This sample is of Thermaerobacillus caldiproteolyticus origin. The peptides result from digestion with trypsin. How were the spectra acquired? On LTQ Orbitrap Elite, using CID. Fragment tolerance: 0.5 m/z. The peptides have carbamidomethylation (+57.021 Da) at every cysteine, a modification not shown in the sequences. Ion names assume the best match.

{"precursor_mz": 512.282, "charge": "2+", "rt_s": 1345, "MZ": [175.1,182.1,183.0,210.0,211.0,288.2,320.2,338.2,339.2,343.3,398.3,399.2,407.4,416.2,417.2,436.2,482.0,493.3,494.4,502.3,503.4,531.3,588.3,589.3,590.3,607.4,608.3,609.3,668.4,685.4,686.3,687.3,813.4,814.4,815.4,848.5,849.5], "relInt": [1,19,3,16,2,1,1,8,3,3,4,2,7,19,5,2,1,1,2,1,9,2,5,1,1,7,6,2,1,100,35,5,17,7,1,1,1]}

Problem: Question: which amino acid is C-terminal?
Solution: Arginine, R.

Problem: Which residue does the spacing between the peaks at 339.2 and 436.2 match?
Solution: The residue matching the gap of 97.0 is proline (P), residue mass 97.1.

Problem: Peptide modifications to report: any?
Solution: The answer is yes: cyclisation to pyroglutamate on the N-terminus.

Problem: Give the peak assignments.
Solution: {"175.1": "y1", "288.2": "y2", "339.2": "b3", "343.3": "y6^2+", "407.4": "y7^2+", "416.2": "y3", "417.2": "y3 isotope", "436.2": "b4", "493.3": "b5", "503.4": "p-H2O^2+", "588.3": "y5", "589.3": "y5 isotope", "608.3": "b6", "609.3": "b6 isotope", "685.4": "y6", "686.3": "y6 isotope", "813.4": "y7", "814.4": "y7 isotope"}

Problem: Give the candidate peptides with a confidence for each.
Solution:
1. [Gln->pyro-Glu]-QVKPGDQLR [firm, 99%]

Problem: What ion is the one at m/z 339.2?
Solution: m/z 339.2, ion b3, the first 3 residues (QVK), charge 1+.

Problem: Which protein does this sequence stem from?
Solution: 3-hydroxyacyl-[acyl-carrier-protein] dehydratase FabZ (fabZ, A0A7V9Z5N6), residues 96 to 104.

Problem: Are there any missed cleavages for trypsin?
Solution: Count: 0.